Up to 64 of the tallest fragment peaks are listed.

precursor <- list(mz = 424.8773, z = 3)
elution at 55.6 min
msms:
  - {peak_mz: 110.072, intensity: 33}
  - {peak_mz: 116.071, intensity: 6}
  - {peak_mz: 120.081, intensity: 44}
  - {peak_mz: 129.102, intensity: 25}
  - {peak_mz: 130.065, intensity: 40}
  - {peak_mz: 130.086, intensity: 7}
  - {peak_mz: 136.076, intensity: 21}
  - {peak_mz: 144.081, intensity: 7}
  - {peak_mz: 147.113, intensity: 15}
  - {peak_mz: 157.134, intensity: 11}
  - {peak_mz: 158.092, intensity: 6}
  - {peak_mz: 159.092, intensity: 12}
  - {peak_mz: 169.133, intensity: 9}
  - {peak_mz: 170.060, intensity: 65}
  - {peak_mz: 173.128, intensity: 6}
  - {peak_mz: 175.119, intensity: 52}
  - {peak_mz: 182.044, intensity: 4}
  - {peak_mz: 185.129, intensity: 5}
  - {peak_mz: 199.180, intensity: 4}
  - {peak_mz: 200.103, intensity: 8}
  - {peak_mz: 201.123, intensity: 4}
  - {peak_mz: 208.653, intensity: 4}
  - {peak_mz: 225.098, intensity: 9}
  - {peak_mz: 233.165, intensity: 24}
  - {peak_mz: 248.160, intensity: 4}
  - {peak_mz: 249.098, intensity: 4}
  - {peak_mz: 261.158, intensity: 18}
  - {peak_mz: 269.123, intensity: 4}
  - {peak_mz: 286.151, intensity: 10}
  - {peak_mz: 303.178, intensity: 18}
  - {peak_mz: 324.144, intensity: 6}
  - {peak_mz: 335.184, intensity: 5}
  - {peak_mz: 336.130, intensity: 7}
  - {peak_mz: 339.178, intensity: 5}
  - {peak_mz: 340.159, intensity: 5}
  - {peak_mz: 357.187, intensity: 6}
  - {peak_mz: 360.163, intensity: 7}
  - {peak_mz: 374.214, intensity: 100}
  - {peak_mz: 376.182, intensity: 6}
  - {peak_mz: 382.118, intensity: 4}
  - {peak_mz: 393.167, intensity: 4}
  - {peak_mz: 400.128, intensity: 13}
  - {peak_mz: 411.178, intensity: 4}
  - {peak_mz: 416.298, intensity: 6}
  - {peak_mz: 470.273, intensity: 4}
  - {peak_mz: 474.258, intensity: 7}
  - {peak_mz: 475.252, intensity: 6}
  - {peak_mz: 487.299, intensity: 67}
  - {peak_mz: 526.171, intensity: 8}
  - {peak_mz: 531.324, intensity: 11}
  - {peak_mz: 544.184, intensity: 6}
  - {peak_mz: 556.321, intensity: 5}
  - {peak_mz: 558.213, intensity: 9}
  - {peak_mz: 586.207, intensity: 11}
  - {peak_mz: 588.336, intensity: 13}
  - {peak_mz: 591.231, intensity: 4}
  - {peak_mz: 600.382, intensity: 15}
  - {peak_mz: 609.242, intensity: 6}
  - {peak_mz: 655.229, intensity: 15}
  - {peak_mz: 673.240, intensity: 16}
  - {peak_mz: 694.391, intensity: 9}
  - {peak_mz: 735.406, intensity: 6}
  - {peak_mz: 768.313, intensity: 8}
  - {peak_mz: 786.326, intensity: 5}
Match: DM[Oxidation]HWSLLAQR (0.99)
Modified residues: oxidation on M2 | Theoretical neutral mass: 1271.6081 Da | Mass error: +1.6 ppm | Intensity explained: 53% | Bond coverage: 7 of 9 | Protein's organism: Homo sapiens | Precursor neutral mass: 1271.610 Da | Residues the ladder does not order: D1-H3
Peak annotations: 110.072 [imm. H], 157.134 [internal-LA-CO], 158.092 [y1-NH3+], 159.092 [imm. W], 173.128 [internal-SL-CO], 175.119 [y1+], 185.129 [internal-LA], 200.103 [internal-AQ], 201.123 [internal-SL], 286.151 [y2-NH3+], 303.178 [y2+], 324.144 [internal-HW], 336.130 [b3-CH4SO+], 357.187 [y3-NH3+], 374.214 [y3+], 382.118 [b3-H2O+], 393.167 [internal-HWS-H2O], 400.128 [b3+], 411.178 [internal-HWS], 470.273 [y4-NH3+], 487.299 [y4+], 558.213 [a4+], 586.207 [b4+], 600.382 [y5+], 609.242 [b5-CH4SO+], 655.229 [b5-H2O+], 673.240 [b5+], 768.313 [b6-H2O+], 786.326 [b6+]

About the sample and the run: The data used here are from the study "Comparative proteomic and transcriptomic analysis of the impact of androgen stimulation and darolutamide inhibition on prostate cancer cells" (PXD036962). Source organism: Homo sapiens. Experimental condition: strain: VCaP; material: prostate cancer cell line. Digestion was done with trypsin. The instrument was Q Exactive Plus, and the fragmentation method was HCD.